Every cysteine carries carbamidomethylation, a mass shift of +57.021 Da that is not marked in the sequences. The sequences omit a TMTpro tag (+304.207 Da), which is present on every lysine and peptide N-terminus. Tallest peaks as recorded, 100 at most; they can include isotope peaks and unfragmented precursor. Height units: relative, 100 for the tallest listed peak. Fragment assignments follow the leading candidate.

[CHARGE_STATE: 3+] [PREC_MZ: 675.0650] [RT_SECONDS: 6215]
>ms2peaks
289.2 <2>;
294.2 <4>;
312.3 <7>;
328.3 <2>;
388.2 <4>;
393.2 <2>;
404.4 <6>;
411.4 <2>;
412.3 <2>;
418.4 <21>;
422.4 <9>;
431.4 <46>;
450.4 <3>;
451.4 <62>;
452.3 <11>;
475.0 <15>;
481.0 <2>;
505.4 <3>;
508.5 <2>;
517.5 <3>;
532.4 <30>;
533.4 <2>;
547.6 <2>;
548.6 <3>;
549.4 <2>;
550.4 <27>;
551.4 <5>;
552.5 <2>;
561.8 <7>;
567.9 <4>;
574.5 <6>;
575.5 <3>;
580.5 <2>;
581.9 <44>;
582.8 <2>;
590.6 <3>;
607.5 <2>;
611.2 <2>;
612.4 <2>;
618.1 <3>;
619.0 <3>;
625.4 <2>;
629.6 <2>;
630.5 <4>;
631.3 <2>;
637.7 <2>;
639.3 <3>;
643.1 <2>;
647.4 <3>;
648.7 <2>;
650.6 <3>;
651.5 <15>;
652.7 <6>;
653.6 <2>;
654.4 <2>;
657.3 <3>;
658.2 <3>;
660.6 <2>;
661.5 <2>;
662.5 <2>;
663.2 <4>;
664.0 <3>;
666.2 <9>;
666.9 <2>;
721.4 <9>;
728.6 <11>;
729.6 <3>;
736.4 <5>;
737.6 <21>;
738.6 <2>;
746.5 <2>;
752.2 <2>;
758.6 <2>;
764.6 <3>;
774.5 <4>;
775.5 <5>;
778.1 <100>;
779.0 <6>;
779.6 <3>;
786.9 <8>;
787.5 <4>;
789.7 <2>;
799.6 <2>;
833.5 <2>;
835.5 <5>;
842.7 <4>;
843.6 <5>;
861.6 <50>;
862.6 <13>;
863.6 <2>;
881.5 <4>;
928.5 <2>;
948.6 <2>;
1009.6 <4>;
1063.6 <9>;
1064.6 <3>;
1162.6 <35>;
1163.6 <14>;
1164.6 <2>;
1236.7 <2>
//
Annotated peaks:
y1 +K 451.4
y2 +V 550.4
y3 +T 651.5
y4 +L 764.6
y5 +P 861.6
y5^2 431.4
y6^2 +V 481.0
b4 736.4
b5 +V 835.5
b5^2 418.4
b6 +L 948.6
b6^2 475.0
b7 +D 1063.6
b8 +V 1162.6
b8^2 581.9
b11^2 +PLT 737.6
b12^2 +V 786.9
y4-H2O 746.5
y5-H2O 843.6
b11-H2O^2 728.6
b12-H2O^2 778.1
b7^2 or y2-H2O 532.4
y1 13C 452.3
y2 13C 551.4
y3 13C 652.7
y5 13C 862.6
b7 13C 1064.6
b8 13C 1163.6
Ranking:
1. GMNEVLDVPLTVK (almost certain, 99%)
Calculated mass: 2022.1680 Da; Precursor mass error: +2.5 ppm; Intensity explained: 71%; Backbone bonds with an ion: 9 of 12; Species: Rattus norvegicus

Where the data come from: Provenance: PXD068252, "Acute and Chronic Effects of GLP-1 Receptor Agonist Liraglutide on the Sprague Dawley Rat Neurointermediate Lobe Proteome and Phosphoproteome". The biological material was derived from Rattus norvegicus. Conditions of this sample: material: neurointermediate lobe of pituitary; strain: Sprague Dawley; fraction: 10. The proteins had been digested by trypsin. Instrument: Orbitrap Fusion Lumos; fragmentation: CID. Fragment masses are of low resolution, good to about 0.5 m/z.